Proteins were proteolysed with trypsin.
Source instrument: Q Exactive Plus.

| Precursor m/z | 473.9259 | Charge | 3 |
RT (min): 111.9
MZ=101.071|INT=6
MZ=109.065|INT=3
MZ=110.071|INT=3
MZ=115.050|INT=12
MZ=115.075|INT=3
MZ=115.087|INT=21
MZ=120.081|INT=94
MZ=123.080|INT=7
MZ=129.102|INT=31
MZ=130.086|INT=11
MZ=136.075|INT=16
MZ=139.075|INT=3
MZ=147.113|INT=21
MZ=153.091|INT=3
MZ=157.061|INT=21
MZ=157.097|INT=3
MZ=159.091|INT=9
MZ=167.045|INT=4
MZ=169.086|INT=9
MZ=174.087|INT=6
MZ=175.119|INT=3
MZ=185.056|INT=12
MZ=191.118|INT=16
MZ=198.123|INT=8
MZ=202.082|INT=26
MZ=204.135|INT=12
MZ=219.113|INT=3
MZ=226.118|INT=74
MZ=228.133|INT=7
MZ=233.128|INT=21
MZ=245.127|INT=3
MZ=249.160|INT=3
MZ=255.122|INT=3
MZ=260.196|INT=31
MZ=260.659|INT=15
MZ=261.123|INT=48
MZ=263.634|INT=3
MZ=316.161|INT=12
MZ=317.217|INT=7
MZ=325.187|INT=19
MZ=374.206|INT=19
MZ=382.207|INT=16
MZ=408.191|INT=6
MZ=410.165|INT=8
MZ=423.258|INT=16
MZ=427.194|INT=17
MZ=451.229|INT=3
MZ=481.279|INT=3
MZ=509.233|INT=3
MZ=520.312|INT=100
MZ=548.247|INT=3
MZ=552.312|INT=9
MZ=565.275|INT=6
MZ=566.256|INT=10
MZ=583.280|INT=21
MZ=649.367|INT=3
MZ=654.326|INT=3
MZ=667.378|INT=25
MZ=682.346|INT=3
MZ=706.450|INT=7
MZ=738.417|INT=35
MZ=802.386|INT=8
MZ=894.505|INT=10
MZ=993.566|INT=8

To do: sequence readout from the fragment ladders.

A precursor at m/z 473.9259 with charge 3+ means a neutral mass of 1418.756 Da.

With water plus a proton (19.018) as the starting point, the y ladder from the C-terminus reads:
y1 147.113: +128.095 = K
y2 260.196: +113.083 = L/I
y3 423.258: +163.062 = Y
y4 520.312: +97.054 = P
y5 667.378: +147.066 = F
y6 738.417: +71.039 = A
y ion 894.505: +156.088 = perhaps R, or G + V (order unknown)
y ion 993.566: +99.061 = V
Beyond the last y ion, up to the whole peptide (MH+): 426.20 = an unresolved gap

Stepping through the b ions from the N-terminus, beginning from a proton (1.007):
b2 202.082: +201.075 = perhaps N + S (order unknown)
b4 427.194: +225.112 = perhaps P + Q (order unknown)
b ion 583.280: +156.086 = perhaps R, or G + V (order unknown)
b ion 682.346: +99.066 = V

Given the precursor mass, the b ion at 583.280 and the y ion at 894.505 break bonds that are 57.01 apart: G

What the steps support is [201.075][225.112]VGVAFPYLK; they leave the rest open. Any L could be I.

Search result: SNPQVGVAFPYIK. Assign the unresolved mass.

SN weighs 201.075, for the gap of 201.075.
PQ weighs 225.111, for the gap of 225.112.
Total: 1418.756 Da calculated, 1418.756 Da from the precursor.

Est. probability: 0.99
Ions assigned: 101.071 immonium Q | 120.081 immonium F | 129.102 y1-H2O | 130.086 y1-NH3 | 136.075 immonium Y | 147.113 y1 | 157.097 internal VG | 174.087 a2 | 185.056 b2-NH3 | 191.118 internal AF-CO | 198.123 internal PQ-CO | 202.082 b2 | 219.113 internal AF | 226.118 internal PQ | 228.133 internal QV | 233.128 internal PY-CO | 245.127 internal FP | 260.196 y2 | 260.659 y4^2 | 261.123 internal PY | 325.187 internal PQV | 374.206 internal PYI | 382.207 internal PQVG | 408.191 internal FPY | 410.165 b4-NH3 | 423.258 y3 | 427.194 b4 | 509.233 b5-NH3 | 520.312 y4 | 552.312 internal PQVGVA | 565.275 b6-H2O | 566.256 b6-NH3 | 583.280 b6 | 667.378 y5 | 682.346 b7 | 738.417 y6 | 894.505 y8 | 993.566 y9